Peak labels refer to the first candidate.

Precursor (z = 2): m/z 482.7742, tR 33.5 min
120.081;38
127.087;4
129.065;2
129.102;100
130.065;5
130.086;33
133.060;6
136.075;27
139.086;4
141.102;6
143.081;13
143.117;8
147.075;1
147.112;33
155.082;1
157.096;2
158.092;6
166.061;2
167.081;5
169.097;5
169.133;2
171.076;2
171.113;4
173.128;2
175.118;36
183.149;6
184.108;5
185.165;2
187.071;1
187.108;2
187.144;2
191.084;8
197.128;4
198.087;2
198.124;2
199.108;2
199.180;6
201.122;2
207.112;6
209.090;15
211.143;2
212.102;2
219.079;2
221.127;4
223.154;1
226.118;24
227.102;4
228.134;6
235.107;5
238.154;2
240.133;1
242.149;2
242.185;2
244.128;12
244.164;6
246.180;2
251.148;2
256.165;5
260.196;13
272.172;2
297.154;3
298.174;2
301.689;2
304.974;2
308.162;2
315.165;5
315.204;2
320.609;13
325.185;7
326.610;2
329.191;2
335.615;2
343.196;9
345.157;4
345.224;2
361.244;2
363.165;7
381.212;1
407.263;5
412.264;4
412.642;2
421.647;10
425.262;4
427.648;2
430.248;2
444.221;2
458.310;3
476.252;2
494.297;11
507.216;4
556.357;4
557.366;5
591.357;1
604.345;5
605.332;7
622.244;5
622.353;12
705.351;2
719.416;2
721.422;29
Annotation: 147.11 -> y1 +K, 260.20 -> y2 +L, 407.26 -> y3 +F, 494.30 -> y4 +S, 622.35 -> y5 +Q, 721.42 -> y6 +V, 425.26 -> y7++ +K, 244.13 -> b2 +DK, 343.20 -> b3 +V, 705.35 -> b6 +QSF, 129.10 -> y1-H2O, 130.09 -> y1-NH3, 242.19 -> y2-H2O, 604.35 -> y5-H2O, 605.33 -> y5-NH3, 226.12 -> b2-H2O, 227.10 -> b2-NH3, 325.19 -> b3-H2O, 315.20 -> a3, 297.15 -> VQS-H2O internal, 315.17 -> VQS internal, 345.16 -> QSF-H2O internal, 363.17 -> QSF internal, 476.25 -> QSFL internal, 120.08 -> imm(F)
Proposed peptide: DKVQSFLK
Confidence in the match: near certain, 99%
Mass error: -5.3 ppm
Cleavages seen: 7 of 7
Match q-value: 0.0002
Protein: DNA primase large subunit (Prim2, P33610)
Position in protein: 138-145
Organism: Mus musculus
Measured neutral mass: 963.534 Da

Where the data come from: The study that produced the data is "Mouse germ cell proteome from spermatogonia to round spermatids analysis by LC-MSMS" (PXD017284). The sample was prepared from Mus musculus. Recorded for this sample: material: male germ cells; fraction: fraction 3. Cleaved with trypsin. Spectra were recorded on Q Exactive HF using HCD fragmentation.